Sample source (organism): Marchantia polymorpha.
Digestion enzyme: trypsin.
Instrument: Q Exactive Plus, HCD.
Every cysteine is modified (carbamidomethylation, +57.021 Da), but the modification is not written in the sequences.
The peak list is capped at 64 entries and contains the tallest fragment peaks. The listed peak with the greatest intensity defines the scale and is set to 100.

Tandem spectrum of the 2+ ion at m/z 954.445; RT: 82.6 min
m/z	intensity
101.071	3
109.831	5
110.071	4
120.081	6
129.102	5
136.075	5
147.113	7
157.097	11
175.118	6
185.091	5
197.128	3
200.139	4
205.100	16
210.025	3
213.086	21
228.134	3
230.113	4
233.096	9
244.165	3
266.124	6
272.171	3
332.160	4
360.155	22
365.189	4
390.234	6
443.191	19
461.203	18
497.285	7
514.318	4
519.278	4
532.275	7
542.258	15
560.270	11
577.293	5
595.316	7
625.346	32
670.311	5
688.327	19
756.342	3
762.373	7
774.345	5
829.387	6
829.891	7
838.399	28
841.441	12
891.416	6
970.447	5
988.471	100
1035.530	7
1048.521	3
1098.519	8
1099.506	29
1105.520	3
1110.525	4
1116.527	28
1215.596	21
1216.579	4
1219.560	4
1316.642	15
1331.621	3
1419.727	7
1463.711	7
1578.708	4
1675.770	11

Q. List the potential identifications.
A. TMPDFTVQPEGWEGSVK - almost certain, 99%

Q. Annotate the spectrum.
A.
ion	m/z
immonium Q	101.071
immonium F	120.081
y1-18	129.102
y1	147.113
internal-PD-28	185.091
internal-VQ-28	200.139
a2	205.100
internal-PD	213.086
internal-VQ	228.134
b2	233.096
internal-PDF	360.155
y4	390.234
internal-PDFT	461.203
y5	519.278
internal-PDFTV	560.270
y6-17	688.327
y7	762.373
b7-18	774.345
y15-18^2	829.387
y15-17^2	829.891
y15^2	838.399
y8	891.416
y9	988.471
y10-18	1098.519
y10-17	1099.506
y10	1116.527
y11	1215.596
y12	1316.642
y13	1463.711